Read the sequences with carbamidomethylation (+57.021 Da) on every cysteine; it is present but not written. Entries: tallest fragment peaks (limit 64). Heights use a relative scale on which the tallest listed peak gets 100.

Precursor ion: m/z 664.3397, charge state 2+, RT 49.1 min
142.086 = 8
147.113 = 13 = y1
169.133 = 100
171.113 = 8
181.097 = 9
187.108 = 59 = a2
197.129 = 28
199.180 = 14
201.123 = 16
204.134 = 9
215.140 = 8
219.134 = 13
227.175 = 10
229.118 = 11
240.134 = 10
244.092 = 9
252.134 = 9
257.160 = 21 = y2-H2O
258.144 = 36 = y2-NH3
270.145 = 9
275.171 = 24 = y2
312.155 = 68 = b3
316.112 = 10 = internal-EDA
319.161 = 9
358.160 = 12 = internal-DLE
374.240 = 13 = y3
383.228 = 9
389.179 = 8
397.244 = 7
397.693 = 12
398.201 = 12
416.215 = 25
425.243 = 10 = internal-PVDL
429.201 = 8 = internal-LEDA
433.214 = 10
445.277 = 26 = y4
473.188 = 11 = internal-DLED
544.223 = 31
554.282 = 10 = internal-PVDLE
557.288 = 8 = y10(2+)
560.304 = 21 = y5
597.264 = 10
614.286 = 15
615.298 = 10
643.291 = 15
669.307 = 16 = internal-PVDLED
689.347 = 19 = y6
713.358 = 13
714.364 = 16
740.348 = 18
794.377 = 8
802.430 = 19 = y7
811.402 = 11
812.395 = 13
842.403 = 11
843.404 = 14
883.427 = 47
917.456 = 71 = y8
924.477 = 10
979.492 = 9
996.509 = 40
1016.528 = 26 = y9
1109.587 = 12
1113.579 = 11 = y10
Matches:
1) DVPVDLEDAVQK [almost certain, 99%]
Modified residues: none | Chemical formula: C57H94N14O22 | Mass error: -1.4 ppm | Backbone bonds with an ion: 10 of 11 | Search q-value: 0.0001 | Protein's organism: Madurella mycetomatis | Precursor neutral mass: 1326.665 Da

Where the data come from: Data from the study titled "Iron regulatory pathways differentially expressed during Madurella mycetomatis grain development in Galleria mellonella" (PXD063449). Species: Madurella mycetomatis. Madurella mycetomatis grain formation was studied in a Galleria mellonella larval infection model by transcriptomics. Conditions of this sample: strain: MM55; material: mycelia; treatment: iron limitation; time: 7 days; medium: iron-deplete yeast nitrogen base with glucose and glutamine, pH 6.5; extract: SDS lysate, FASP tryptic digest. The protease here was trypsin. The fragmentation method was HCD, and the measurements were made on Q Exactive.